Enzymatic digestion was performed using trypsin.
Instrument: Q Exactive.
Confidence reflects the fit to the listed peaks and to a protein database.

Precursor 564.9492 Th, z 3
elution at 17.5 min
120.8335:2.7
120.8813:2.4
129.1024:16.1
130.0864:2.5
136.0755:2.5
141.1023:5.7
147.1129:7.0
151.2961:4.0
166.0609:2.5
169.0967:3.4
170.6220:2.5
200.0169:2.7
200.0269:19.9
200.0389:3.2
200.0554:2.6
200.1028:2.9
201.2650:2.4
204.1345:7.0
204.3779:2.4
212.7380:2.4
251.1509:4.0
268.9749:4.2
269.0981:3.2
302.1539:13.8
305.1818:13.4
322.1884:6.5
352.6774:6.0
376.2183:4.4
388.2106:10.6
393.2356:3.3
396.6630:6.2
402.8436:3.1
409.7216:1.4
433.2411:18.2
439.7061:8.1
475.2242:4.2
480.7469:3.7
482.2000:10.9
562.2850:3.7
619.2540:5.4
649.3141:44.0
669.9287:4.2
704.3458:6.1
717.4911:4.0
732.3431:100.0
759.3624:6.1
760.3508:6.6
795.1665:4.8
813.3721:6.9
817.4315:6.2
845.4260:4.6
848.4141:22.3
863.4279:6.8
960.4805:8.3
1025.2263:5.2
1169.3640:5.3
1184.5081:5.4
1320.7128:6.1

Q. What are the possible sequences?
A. IHHTNEIAQSEGATGK (99%)

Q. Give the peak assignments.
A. {"y1-18": 129.1024, "y1-17": 130.0864, "y1": 147.1129, "int(AQ)": 200.1028, "y2": 204.1345, "b2": 251.1509, "b5^2": 302.1539, "y3": 305.1818, "y4": 376.2183, "b3": 388.2106, "y5": 433.2411, "int(HTNE)": 482.2000, "y6": 562.2850, "y7": 649.3141, "a6": 704.3458, "b6": 732.3431, "y8-18": 759.3624, "y8-17": 760.3508, "a7": 817.4315, "b7": 845.4260, "y9": 848.4141}

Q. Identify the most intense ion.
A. Assignment for m/z 732.3431: b6, i.e. the first 6 residues (IHHTNE), charge 1+.

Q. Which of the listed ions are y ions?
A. y1, y2, y3, y4, y5, y6, y7 and y9.

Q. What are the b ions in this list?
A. b2, b3, b5, b6 and b7.